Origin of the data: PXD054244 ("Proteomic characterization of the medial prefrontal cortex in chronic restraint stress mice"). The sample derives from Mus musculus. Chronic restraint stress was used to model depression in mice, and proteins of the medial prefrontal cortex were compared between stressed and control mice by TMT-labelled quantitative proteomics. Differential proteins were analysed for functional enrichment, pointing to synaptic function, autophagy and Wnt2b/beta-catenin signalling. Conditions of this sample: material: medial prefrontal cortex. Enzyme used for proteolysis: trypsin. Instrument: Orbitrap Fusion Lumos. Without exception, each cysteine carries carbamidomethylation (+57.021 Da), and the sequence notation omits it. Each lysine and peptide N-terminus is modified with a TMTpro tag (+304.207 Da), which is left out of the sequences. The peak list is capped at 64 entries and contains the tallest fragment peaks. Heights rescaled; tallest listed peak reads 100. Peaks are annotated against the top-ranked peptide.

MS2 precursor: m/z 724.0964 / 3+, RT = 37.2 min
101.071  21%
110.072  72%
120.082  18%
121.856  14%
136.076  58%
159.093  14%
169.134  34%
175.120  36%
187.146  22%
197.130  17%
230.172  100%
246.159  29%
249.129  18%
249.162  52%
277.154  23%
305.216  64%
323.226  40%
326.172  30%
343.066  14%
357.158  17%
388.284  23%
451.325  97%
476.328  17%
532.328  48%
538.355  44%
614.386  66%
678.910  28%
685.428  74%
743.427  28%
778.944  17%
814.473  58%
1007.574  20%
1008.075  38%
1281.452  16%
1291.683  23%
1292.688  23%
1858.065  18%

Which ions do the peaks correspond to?
451.33 y1 +K, 614.39 y2 +Y, 685.43 y3 +A, 814.47 y4 +E, 476.33 b3^2 +KLT, 678.91 b6^2 +FEE, 743.43 b7^2 +E, 778.94 b8^2 +A, 120.08 Imm-F, 136.08 Imm-Y, 305.22 whole tag

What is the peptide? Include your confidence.
KLTFEEEAYK
How sure: 0.99